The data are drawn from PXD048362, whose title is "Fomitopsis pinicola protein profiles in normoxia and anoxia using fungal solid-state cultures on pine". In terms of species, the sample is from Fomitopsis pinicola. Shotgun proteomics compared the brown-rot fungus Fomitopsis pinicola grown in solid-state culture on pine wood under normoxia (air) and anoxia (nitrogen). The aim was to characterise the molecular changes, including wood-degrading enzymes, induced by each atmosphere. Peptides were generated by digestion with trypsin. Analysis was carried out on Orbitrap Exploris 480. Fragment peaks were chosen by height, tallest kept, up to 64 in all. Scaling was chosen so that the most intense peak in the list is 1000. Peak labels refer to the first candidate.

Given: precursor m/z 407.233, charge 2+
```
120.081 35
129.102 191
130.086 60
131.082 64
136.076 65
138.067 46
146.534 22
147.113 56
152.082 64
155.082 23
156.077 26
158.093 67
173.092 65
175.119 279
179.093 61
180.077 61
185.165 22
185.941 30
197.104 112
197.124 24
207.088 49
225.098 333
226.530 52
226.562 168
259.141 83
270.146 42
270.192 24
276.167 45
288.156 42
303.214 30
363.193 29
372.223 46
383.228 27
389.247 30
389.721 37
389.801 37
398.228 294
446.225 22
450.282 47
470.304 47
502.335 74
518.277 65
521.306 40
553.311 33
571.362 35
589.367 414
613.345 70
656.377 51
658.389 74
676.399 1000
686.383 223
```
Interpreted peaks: y1 +R at 175.119, y2 +T at 276.167, y3 +L at 389.247, y4 +L at 502.335, y5 +S at 589.367, y6 +S at 676.399, b2 +HS at 225.098, y1-NH3 at 158.093, y2-NH3 at 259.141, y3-NH3 at 372.223, y5-H2O at 571.362, y6-H2O at 658.389, b2-H2O at 207.088, a2 at 197.104, p-H2O²⁺ at 398.228, internal-SSL-H2O at 270.146, internal-SSL at 288.156
Sequence: HSSLLTR (confidence 99%)
Modified residues: none | Molecular formula: C34H60N12O11 | Theoretical neutral mass: 812.4505 Da | Order taken from the database: none